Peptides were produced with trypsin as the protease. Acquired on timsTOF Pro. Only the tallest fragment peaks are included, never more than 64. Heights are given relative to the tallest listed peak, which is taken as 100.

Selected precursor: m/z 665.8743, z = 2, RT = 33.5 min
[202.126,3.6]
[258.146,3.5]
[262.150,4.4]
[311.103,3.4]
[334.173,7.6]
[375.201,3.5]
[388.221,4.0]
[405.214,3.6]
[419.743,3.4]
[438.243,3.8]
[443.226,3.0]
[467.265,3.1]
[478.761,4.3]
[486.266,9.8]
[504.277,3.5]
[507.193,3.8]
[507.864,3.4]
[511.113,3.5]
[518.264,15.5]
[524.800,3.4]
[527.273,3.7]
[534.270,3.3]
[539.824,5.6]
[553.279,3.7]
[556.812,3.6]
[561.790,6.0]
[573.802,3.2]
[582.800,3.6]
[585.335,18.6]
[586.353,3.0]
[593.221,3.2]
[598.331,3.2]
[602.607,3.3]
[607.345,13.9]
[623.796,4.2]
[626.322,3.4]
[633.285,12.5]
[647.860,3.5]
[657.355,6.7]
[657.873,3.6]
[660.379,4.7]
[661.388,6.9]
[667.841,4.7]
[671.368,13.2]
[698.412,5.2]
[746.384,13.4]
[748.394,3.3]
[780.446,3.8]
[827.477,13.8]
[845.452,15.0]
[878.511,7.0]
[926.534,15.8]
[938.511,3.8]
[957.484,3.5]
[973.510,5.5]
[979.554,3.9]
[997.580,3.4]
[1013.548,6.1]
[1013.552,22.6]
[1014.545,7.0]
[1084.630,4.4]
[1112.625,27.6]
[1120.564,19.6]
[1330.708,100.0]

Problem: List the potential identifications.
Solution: FSVAVRPAQGVTV (99%)

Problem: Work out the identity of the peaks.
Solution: 671.368 [y7] | 827.477 [y8] | 926.534 [y9] | 997.580 [y10] | 334.173 [b3] | 405.214 [b4] | 504.277 [b5] | 660.379 [b6] | 478.761 [b9 2+] | 1013.552 [b10] | 1112.625 [b11] | 556.812 [b11 2+] | 607.345 [b12 2+] | 979.554 [y10-H2O] | 539.824 [y11-H2O 2+] | 486.266 [b5-H2O] | 938.511 [b9-H2O] | 598.331 [b12-H2O 2+] | 657.355 [p-NH3 2+] | 258.146 [int SVA]